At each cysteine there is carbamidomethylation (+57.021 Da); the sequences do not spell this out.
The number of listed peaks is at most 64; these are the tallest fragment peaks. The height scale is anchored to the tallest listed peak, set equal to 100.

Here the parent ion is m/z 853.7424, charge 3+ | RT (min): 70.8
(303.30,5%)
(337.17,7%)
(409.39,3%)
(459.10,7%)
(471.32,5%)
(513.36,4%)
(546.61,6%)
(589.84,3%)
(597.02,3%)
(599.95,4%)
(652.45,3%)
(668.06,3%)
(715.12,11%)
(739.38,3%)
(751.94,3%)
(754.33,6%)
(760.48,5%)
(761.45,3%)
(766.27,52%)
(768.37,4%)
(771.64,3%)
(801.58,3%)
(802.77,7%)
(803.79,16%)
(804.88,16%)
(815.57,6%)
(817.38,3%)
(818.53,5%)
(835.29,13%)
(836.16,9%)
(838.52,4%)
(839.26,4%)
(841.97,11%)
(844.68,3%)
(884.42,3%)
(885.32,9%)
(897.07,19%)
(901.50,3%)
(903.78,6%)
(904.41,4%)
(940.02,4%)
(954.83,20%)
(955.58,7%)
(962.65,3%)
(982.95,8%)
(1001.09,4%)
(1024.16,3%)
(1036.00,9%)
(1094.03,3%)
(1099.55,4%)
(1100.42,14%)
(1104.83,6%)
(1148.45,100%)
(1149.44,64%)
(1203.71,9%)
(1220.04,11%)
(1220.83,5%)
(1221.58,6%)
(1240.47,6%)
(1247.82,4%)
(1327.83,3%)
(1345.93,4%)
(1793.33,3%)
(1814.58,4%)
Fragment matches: y(7) (884.42) | y(8) +A (955.58) | y(14)(2+) (803.79) | y(15)(2+) +W (897.07) | y(16)(2+) +D (954.83) | y(17)(2+) +Y (1036.00) | y(18)(3+) +A (715.12) | y(19)(2+) +G (1100.42) | y(20)(2+) +P (1148.45) | y(20)(3+) (766.27) | b(6) (652.45) | b(11) (1240.47) | b(15)(2+) (838.52) | b(17)(2+) +CE (982.95) | b(5)-18 (471.32) | a(7) (739.38) | y(10)-17 or y(21)-18(2+) (1203.71)
Best hit: K(+6)EPGAYDWSSIVQHACELEGDR(+6)
ID confidence: 99%
PTMs: a heavy SILAC label on K1 and a heavy SILAC label on R22 | Molecular formula: C97[13C]12H163N31O38S | Theoretical neutral mass: 2558.1899 Da | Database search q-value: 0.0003 | Protein match: Indolethylamine N-methyltransferase (Inmt, P40936) | Protein positions: 101-122 | Precursor neutral mass: 2558.205 Da

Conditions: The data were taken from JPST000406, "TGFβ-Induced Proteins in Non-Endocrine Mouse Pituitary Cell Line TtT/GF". The sample was taken from Mus musculus. Peptides were produced with trypsin as the protease. Which instrument? LTQ Orbitrap. MS2 resolution: low (0.5 m/z tolerance).